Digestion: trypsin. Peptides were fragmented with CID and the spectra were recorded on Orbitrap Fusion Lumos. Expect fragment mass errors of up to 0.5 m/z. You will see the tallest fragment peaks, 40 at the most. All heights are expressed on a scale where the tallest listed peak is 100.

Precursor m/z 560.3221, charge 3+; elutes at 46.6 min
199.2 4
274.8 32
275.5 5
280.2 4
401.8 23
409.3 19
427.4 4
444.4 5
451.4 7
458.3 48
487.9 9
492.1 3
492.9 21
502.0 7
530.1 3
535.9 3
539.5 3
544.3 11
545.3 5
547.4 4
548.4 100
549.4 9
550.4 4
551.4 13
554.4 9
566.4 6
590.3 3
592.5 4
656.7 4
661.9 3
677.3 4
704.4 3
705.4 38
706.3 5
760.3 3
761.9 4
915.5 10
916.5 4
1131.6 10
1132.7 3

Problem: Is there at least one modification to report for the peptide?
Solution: Yes, the peptide carries a TMTpro tag on the N-terminus and a TMTpro tag on K10.

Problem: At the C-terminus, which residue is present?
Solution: Lysine, written K.

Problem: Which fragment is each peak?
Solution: {"451.4": "y1", "548.4": "y2", "274.8": "y2++", "487.9": "y6++", "705.4": "b4", "401.8": "b5++", "915.5": "b6", "458.3": "b6++", "502.0": "b7++", "1131.6": "b8", "566.4": "b8++", "492.9": "b7-H2O++", "554.4": "parent-H2O+++", "549.4": "y2 13C", "706.3": "b4 13C", "916.5": "b6 13C", "1132.7": "b8 13C"}

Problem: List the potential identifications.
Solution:
  (+304.21)-EAAEPLSEPK(+304.21) (confidence 99%)

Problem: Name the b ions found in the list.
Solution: b4, b5, b6, b7 and b8.

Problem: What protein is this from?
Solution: E3 ubiquitin-protein ligase RNF213 (RNF213, Q63HN8), residues 1239 to 1248.